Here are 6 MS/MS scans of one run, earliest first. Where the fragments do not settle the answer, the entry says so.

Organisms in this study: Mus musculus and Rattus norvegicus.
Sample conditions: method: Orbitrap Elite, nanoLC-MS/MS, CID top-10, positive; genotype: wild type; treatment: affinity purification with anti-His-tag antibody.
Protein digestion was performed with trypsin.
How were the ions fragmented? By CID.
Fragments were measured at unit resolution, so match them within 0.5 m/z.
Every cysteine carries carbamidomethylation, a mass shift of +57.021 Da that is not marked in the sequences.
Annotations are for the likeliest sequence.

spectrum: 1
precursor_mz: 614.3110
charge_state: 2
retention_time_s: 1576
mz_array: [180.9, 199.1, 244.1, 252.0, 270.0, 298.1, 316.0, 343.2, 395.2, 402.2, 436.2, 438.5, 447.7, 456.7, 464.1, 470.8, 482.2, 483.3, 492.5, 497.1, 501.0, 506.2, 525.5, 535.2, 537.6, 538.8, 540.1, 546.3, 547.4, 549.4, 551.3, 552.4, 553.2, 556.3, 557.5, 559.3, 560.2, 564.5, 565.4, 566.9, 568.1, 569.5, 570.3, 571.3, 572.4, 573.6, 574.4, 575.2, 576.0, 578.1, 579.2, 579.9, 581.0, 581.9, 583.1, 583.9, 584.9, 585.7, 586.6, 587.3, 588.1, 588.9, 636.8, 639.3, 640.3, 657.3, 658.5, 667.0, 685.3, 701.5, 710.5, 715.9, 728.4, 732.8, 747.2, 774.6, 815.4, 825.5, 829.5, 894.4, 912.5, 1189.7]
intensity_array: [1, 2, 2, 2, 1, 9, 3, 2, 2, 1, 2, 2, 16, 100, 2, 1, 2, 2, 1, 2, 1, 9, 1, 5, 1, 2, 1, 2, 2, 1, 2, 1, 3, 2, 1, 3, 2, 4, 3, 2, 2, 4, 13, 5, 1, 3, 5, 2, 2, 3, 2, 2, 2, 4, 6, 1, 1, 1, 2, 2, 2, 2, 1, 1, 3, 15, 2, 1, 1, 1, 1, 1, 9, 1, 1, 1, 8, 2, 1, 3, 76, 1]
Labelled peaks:
m/z 244.1: y2
m/z 570.3: y6
m/z 657.3: y7
m/z 728.4: y8
m/z 815.4: y9
m/z 912.5: y10
m/z 456.7: y10(2+)
m/z 506.2: y11(2+)
m/z 316.0: b3
m/z 571.3: b6
m/z 894.4: y10-H2O
m/z 447.7: y10-H2O(2+)
m/z 298.1: b3-H2O
m/z 482.2: b5-H2O
m/z 572.4: b6 13C
Top hit: ESVPSASPAGTPK (secure, 99%)

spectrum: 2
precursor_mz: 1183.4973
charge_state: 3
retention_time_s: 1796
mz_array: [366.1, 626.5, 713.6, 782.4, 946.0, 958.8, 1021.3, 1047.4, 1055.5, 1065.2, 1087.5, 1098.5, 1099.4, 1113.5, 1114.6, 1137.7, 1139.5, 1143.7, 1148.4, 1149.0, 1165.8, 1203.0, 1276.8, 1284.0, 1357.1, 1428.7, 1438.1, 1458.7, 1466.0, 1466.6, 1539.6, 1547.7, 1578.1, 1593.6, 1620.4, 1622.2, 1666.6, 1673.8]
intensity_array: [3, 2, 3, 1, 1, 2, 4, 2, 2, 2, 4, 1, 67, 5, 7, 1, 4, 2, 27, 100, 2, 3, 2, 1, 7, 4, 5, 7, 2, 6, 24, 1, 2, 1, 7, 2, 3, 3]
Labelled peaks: -
Top hit: no reliable match

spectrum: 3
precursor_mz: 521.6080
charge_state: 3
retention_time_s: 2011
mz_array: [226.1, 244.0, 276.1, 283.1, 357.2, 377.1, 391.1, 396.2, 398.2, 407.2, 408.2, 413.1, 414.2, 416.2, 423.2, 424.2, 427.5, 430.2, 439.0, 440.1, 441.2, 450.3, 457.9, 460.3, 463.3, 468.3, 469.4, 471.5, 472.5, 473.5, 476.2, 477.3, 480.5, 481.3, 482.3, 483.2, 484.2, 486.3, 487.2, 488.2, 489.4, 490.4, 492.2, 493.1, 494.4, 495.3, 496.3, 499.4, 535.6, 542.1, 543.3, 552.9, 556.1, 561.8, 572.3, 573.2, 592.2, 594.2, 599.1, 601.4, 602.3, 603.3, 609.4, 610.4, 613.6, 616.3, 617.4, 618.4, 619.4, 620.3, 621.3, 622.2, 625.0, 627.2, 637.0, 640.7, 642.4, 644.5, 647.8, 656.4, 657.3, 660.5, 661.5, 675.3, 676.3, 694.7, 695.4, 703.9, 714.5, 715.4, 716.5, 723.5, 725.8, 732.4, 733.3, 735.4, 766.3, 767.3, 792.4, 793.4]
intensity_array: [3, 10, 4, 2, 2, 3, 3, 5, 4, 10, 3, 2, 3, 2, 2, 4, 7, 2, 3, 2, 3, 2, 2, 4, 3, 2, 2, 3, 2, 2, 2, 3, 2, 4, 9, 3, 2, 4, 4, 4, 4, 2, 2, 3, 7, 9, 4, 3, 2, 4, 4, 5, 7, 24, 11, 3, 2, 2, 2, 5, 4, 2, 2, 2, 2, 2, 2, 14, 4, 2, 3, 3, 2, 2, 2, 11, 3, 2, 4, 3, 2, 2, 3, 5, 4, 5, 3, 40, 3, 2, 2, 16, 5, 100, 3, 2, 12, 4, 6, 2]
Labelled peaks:
m/z 244.0: y2
m/z 416.2: y4
m/z 572.3: y6
m/z 735.4: y7
m/z 792.4: y8
m/z 561.8: y11(2+)
m/z 618.4: y12(2+)
m/z 703.9: y14(2+)
m/z 732.4: y15(2+)
m/z 441.2: b5
m/z 556.1: b6
m/z 495.3: y10-H2O(2+)
m/z 723.5: y15-H2O(2+)
m/z 573.2: y6 13C
m/z 793.4: y8 13C
Top hit: VGGNLDSKGYGVATPK (secure, 99%)

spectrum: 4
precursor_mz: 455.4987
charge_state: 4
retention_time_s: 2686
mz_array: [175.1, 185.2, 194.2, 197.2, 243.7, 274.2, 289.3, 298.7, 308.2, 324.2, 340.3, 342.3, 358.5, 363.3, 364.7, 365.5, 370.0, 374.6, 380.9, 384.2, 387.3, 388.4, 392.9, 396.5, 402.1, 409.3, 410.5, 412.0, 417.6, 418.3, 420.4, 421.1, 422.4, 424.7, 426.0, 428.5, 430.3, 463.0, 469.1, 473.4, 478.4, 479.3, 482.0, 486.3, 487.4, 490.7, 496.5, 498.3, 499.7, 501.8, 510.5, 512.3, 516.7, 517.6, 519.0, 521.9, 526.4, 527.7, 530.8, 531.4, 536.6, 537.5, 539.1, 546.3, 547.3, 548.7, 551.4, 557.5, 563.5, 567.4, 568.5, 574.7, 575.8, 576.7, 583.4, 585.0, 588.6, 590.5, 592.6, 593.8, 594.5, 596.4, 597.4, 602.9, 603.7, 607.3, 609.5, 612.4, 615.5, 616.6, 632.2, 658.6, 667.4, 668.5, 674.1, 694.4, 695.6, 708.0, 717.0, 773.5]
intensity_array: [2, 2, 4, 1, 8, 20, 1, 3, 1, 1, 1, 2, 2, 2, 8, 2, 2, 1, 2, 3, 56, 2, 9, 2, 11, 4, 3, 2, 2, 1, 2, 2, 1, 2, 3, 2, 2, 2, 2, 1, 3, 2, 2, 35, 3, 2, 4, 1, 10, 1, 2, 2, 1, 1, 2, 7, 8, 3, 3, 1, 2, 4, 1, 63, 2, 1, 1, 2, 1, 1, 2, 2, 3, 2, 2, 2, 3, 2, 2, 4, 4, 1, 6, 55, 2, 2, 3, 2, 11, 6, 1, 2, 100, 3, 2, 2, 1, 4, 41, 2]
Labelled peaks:
m/z 274.2: y2
m/z 387.3: y3
m/z 486.3: y4
m/z 243.7: y4(2+)
m/z 615.5: y5
m/z 612.4: y10(2+)
m/z 384.2: b3
m/z 546.3: b9(2+)
m/z 602.9: b10(2+)
m/z 667.4: b11(2+)
m/z 717.0: b12(2+)
m/z 597.4: y5-H2O
m/z 388.4: y3 13C
m/z 487.4: y4 13C
m/z 616.6: y5 13C
Top hit: LRNPDTHQELEVLVR (secure, 99%)

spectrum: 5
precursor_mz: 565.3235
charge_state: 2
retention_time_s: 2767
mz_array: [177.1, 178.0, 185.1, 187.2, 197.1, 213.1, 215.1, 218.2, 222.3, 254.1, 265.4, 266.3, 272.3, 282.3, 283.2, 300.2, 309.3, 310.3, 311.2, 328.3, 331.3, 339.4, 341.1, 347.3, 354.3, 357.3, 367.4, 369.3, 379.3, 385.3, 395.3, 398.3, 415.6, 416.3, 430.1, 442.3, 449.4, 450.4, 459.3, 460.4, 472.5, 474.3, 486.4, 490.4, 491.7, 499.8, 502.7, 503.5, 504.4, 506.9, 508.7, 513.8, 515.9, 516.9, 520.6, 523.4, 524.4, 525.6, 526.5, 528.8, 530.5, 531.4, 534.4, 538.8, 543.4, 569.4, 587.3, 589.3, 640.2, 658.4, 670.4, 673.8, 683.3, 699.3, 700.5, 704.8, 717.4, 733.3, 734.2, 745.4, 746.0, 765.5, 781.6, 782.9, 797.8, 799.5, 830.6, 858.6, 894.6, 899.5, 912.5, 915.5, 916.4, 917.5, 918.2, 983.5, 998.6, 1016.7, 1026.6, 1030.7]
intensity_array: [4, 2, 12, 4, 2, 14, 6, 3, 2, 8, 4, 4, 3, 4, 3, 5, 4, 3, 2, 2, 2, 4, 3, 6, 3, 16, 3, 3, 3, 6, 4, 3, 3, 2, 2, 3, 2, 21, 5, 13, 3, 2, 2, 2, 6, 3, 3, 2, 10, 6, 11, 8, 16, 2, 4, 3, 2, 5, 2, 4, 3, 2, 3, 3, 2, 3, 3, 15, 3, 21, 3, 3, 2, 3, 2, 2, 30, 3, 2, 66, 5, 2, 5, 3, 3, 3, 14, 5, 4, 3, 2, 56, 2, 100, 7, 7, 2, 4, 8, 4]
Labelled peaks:
m/z 218.2: y2
m/z 331.3: y3
m/z 460.4: y4
m/z 589.3: y5
m/z 717.4: y6
m/z 830.6: y7
m/z 917.5: y8
m/z 515.9: y9(2+)
m/z 213.1: b2
m/z 300.2: b3
m/z 670.4: b6
m/z 799.5: b7
m/z 912.5: b8
m/z 983.5: b9
m/z 699.3: y6-H2O
m/z 899.5: y8-H2O
m/z 450.4: y8-H2O(2+)
m/z 282.3: b3-H2O
m/z 395.3: b4-H2O
m/z 185.1: a2
m/z 272.3: a3
m/z 385.3: a4
Top hit: VLSLQEEIAK (secure, 99%)

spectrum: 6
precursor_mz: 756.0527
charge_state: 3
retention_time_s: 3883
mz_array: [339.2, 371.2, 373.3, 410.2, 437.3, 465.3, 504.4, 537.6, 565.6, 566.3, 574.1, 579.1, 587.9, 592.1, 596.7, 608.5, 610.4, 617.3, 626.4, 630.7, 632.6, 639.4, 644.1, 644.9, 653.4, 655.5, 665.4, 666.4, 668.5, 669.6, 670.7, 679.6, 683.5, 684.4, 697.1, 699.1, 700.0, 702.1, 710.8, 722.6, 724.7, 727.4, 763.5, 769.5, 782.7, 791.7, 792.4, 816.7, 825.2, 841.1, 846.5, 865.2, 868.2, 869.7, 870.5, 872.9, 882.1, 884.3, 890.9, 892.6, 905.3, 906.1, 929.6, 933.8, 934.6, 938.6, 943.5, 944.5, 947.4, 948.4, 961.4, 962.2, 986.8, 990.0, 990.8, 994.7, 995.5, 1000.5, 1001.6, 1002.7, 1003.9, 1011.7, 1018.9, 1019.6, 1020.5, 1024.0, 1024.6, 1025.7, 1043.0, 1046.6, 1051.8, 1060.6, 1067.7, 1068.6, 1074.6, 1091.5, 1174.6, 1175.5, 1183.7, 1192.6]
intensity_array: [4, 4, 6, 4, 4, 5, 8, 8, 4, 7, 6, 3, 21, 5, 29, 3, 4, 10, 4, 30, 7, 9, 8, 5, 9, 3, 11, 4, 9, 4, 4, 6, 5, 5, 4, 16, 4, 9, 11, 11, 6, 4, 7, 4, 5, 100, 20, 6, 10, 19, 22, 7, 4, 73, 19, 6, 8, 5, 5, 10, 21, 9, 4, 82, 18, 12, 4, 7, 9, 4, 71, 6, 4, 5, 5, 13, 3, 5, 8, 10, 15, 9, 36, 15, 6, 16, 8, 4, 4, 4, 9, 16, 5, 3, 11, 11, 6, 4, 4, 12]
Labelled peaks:
m/z 791.7: y6
m/z 961.4: y8
m/z 1074.6: y9
m/z 630.7: y11(2+)
m/z 905.3: y16(2+)
m/z 1011.7: y18(2+)
m/z 1192.6: b11
m/z 596.7: b11(2+)
m/z 653.4: b12(2+)
m/z 587.9: b11-H2O(2+)
m/z 1051.8: b19-H2O(2+)
m/z 504.4: y4-H2O or b9(2+)
Top hit: EDVNLMMSSGQILGIRFLDK (probable, 90%)